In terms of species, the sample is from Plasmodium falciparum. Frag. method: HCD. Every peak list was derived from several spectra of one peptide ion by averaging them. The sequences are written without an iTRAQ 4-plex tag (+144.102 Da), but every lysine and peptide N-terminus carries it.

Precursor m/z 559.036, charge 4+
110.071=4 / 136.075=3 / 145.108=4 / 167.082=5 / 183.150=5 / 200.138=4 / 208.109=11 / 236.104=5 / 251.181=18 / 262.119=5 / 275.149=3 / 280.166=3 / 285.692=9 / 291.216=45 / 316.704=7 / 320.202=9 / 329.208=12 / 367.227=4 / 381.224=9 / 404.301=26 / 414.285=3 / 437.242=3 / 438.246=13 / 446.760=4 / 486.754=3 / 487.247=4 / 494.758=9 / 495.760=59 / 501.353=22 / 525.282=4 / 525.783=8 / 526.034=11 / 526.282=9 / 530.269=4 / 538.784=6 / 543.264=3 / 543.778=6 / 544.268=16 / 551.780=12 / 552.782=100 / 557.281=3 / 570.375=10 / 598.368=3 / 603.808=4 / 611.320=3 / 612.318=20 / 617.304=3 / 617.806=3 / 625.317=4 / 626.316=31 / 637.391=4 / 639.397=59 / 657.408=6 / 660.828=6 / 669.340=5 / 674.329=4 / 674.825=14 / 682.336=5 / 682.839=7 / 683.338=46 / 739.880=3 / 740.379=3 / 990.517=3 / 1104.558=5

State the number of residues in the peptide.
Peptide length = 15 residues.

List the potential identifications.
SKQENDNFNISS[Phospho]PLK, secure, 98%

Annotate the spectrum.
145.108 → cleaved tag
251.181 → y3²⁺
262.119 → internal-NF
285.692 → y4-H3PO4²⁺
291.216 → y1
316.704 → b3²⁺
329.208 → y5-H3PO4²⁺
381.224 → b4²⁺
404.301 → y2
438.246 → b5²⁺
486.754 → b6-H2O²⁺
487.247 → b6-NH3²⁺
495.760 → b6²⁺
501.353 → y3
543.778 → b7-H2O²⁺
544.268 → b7-NH3²⁺
552.782 → b7²⁺
570.375 → y4-H3PO4
617.806 → b8-NH3²⁺
626.316 → b8²⁺
657.408 → y5-H3PO4
674.329 → b9-H2O²⁺
674.825 → b9-NH3²⁺
683.338 → b9²⁺
739.880 → b10²⁺
740.379 → b10²⁺ 13C
990.517 → b6
1104.558 → b7

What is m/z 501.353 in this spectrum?
The annotation at m/z 501.353 is y3, which stands for the last 3 residues (PLK), charge 1+.

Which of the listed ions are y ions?
y1, y2 and y3.

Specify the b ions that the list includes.
b3, b4, b5, b6, b7, b8, b9 and b10.